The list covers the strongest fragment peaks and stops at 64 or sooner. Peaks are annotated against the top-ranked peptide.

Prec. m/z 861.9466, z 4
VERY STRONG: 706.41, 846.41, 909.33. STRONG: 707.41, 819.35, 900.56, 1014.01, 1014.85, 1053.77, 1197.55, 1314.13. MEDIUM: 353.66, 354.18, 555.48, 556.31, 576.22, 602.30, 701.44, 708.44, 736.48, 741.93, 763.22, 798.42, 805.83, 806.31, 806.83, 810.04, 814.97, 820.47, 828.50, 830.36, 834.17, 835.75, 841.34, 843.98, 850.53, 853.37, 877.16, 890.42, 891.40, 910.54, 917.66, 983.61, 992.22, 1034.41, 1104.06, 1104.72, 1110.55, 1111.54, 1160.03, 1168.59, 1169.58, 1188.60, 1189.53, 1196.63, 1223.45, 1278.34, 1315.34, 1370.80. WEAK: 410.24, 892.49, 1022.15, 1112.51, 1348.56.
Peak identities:
y6 706.41
y6++ 353.66
y7 819.35
y7++ 410.24
y8 890.42
y10 1110.55
y14++ 814.97
y17++ 983.61
y18++ 1034.41
y20+++ 741.93
b4 602.30
b5 701.44
b16++ 909.33
b18++ 1022.15
b21++ 1196.63
b22++ 1278.34
b6-H2O 830.36
b15-H2O++ 850.53
y6 iso1 707.41
y7 iso1 820.47
Best candidate: (tmt)-TTGIVM(ox)DSGDGVTHTVP(ox)IYEGYALPHAILR (confidence 55%) / (tmt)-TTGIVM(ox)DSGDGVTH(ox)TVPIYEGYALPHAILR (confidence 5%)
These differ only in where the modification sits.
Measured neutral mass: 3443.757 Da

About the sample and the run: This sample is of Mus musculus origin. Sample conditions: strain: C57BL/6J background; material: hippocampus; time: postnatal day 20; extract: total proteome (phospho-enrichment flow-through), high-pH reversed-phase fraction; tmt mix: 5 control and 5 Ndr1/2 double knockout hippocampi; fraction: high-pH fraction 4. Digested with trypsin. Peptides were fragmented with CID and the spectra were recorded on Orbitrap Eclipse. MS2 resolution: low (0.5 m/z tolerance).